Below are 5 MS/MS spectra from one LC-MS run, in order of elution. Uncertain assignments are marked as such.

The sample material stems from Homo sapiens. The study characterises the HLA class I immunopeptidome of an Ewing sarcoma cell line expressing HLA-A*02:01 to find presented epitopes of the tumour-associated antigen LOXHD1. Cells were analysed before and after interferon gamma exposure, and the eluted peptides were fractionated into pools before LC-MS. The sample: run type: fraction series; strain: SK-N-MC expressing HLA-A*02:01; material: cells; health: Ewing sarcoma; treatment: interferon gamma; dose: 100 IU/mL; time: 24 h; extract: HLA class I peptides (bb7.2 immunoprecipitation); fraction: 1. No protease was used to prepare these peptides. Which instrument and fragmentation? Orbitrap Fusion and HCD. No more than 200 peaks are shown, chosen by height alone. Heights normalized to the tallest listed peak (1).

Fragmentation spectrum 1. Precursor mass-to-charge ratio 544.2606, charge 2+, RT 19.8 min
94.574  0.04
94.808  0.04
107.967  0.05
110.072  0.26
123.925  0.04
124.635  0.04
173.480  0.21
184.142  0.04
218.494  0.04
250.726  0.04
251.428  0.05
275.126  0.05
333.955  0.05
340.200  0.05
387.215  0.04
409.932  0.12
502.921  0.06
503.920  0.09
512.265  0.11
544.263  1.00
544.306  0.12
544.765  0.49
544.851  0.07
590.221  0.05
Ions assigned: nothing assigned
Likeliest peptide: not identified

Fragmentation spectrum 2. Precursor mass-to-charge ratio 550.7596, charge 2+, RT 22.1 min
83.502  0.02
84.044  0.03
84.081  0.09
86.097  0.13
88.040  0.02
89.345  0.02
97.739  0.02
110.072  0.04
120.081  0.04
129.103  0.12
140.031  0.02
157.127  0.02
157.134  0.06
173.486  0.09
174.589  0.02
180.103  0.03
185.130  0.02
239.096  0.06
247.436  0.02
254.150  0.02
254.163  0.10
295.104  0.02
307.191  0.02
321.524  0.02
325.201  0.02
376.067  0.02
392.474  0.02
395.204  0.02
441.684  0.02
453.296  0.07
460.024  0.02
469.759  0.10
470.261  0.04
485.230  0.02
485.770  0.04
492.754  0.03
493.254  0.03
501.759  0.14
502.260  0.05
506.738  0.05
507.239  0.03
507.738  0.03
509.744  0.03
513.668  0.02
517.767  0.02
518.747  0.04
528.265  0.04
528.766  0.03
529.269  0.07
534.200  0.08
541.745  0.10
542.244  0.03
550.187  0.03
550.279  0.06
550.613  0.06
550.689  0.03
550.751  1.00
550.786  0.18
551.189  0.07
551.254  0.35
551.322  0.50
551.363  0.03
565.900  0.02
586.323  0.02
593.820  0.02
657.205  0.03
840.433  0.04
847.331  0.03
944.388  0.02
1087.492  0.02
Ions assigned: nothing assigned
Likeliest peptide: none found

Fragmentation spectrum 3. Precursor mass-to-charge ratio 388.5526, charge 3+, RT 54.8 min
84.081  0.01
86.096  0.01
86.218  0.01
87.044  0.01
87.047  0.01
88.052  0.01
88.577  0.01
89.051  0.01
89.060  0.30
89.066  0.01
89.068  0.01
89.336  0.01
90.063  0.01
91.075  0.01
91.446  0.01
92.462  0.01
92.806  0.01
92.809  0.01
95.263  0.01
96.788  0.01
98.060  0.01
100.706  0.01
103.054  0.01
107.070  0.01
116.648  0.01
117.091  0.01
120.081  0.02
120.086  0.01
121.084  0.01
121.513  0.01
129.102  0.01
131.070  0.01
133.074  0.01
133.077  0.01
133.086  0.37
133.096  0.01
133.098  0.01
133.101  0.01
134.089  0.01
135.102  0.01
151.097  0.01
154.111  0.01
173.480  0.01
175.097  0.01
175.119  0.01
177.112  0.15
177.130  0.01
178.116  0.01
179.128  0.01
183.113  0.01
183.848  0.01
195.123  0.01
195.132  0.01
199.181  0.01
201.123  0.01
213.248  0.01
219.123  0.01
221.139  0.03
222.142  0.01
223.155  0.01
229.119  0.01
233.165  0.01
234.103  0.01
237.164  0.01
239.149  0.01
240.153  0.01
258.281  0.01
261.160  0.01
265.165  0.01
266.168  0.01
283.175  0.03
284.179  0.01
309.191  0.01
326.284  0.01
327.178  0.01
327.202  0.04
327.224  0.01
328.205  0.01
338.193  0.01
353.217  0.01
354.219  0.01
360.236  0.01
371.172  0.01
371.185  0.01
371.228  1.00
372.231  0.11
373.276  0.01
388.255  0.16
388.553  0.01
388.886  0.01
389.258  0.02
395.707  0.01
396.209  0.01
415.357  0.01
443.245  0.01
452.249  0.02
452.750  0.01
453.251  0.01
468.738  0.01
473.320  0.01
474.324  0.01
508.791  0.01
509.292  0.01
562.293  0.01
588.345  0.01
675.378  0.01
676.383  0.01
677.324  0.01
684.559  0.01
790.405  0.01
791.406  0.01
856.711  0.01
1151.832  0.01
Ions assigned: y4 = 473.320; y4^2 = 237.164; y5 = 588.345; y6 = 675.378; y6^2 = 338.193; y7 = 790.405; y7^2 = 395.707; y8^2 = 452.249; y9^2 = 508.791; b2 = 261.160; y8-H2O^2 = 443.245; a2 = 233.165; precursor^3 = 388.553; imm K-NH3 = 84.081; imm L/I = 86.096; imm F = 120.081; imm F+i = 121.084; precursor^3+i = 388.886; y7^2+i = 396.209; y8^2+i = 452.750; y8^2+2i = 453.251; y4+i = 474.324; y9^2+i = 509.292; y6+i = 676.383; y7+i = 791.406
Likeliest peptide: FLLDSDGKRL
Estimated confidence: weak, 45%
Other contenders: anything else [weak, 55%]

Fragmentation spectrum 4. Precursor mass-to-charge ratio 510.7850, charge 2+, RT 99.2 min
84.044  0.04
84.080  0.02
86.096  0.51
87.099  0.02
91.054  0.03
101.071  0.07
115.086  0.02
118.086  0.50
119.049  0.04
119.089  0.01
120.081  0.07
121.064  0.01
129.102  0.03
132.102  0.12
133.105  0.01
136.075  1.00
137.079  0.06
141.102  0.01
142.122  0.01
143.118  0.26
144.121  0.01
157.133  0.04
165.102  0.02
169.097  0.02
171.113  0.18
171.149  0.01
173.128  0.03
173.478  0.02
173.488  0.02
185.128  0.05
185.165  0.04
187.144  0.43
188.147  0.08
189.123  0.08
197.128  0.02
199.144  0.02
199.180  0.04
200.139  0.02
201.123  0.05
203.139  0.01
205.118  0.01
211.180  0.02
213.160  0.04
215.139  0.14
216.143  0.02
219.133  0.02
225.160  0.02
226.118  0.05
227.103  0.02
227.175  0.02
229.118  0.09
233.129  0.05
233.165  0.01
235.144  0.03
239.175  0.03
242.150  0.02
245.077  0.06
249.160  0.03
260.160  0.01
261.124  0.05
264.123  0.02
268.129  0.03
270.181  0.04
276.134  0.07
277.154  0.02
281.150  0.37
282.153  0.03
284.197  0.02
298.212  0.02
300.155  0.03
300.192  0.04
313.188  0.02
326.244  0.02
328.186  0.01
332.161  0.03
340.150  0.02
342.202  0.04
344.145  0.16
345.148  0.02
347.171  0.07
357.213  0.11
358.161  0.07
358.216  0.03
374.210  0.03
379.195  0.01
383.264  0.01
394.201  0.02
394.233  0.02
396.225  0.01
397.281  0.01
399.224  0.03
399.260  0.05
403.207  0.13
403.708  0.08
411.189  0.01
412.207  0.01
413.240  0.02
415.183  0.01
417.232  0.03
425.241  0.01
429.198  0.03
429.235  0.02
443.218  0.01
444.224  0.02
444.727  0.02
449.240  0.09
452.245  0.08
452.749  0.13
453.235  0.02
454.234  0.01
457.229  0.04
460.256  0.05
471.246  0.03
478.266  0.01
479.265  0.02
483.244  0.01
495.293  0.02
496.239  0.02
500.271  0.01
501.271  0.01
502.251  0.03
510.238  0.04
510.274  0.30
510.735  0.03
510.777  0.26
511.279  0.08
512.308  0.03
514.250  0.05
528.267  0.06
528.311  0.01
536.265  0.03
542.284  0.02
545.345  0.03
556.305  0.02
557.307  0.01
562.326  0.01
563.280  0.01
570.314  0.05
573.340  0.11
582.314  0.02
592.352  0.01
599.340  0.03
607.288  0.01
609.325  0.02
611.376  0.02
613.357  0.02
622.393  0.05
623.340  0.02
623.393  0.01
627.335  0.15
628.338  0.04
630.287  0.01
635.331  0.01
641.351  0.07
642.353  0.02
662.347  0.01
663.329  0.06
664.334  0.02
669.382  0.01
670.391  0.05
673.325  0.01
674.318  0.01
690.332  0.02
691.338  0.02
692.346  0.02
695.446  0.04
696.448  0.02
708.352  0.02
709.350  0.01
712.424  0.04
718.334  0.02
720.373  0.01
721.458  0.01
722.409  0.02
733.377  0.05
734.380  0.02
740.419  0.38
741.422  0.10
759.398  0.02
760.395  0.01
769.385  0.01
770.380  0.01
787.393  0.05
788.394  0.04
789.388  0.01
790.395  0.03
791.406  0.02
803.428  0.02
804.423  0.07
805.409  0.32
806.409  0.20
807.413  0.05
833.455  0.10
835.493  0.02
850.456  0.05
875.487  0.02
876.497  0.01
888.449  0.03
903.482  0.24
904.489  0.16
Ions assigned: y1 = 118.086; y2 = 281.150; y3 = 394.233; y7 = 850.456; b2 = 171.113; b3 = 270.181; b4 = 399.224; b5 = 514.250; b6 = 627.335; b7 = 740.419; b8 = 903.482; y6-H2O = 733.377; b5-H2O = 496.239; b6-H2O = 609.325; b7-H2O = 722.409; a2 = 143.118; a6 = 599.340; a7 = 712.424; a8 = 875.487; int(VV-CO) = 171.149; int(VV) = 199.144; int(LL-CO) = 199.180; int(VE-CO) = 201.123; int(LL) = 227.175; int(VE) = 229.118; int(ED) = 245.077; int(LY-CO) = 249.160; int(LY) = 277.154; int(VVE) = 328.186; int(EDL-H2O) = 340.150; int(DLL) = 342.202; int(VED) = 344.145; int(EDL) = 358.161; int(VEDL) = 457.229; int(EDLL) = 471.246; imm E-H2O = 84.044; imm L/I = 86.096; imm Y = 136.075; imm L/I+i = 87.099; y1+i = 119.089; imm Y+i = 137.079; a2+i = 144.121; y2+i = 282.153; int(VED)+i = 345.148; b6+i = 628.338; y6-H2O+i = 734.380; b7+i = 741.422; a8+i = 876.497
Likeliest peptide: AVVEDLLYV
Estimated confidence: strong, 95%
Probably mixed in: FQALLPYAV/2 at m/z 511.29, with y2 = 189.123; b2 = 276.134; b3 = 347.171; y4 = 449.240; b4 = 460.256; y5 = 562.326; b5 = 573.340; b6 = 670.391; b7 = 833.455; b8 = 904.489

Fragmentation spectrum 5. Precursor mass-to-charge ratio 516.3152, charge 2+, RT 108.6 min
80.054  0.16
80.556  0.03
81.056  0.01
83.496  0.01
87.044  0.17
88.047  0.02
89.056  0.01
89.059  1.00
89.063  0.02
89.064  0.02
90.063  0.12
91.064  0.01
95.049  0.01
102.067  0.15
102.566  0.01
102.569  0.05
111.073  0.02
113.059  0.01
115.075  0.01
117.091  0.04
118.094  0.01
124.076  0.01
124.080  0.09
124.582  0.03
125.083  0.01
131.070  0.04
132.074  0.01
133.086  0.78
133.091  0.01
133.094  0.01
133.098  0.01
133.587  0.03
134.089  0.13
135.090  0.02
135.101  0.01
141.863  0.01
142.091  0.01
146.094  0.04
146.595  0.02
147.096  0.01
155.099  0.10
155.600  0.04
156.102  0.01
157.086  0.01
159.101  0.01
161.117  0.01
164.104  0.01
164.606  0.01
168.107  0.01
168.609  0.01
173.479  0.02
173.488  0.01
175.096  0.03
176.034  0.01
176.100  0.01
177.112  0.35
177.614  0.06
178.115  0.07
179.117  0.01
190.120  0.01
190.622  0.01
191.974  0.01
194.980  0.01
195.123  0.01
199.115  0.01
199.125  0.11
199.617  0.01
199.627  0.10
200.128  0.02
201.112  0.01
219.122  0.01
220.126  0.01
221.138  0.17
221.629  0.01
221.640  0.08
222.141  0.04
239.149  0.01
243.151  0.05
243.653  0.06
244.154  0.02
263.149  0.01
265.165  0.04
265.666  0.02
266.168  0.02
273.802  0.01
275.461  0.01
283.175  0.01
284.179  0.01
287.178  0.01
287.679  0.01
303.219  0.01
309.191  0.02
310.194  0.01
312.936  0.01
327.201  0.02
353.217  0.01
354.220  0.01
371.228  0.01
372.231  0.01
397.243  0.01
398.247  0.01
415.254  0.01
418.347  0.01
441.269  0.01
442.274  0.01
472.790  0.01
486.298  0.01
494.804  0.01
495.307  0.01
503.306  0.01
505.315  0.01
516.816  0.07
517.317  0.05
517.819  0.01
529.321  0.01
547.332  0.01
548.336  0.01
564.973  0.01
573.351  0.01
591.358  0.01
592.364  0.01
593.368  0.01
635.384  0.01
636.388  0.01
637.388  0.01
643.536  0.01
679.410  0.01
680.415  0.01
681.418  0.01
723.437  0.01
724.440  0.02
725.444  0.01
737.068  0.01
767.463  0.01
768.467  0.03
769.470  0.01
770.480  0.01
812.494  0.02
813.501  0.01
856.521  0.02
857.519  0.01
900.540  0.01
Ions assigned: nothing assigned
Likeliest peptide: no confident match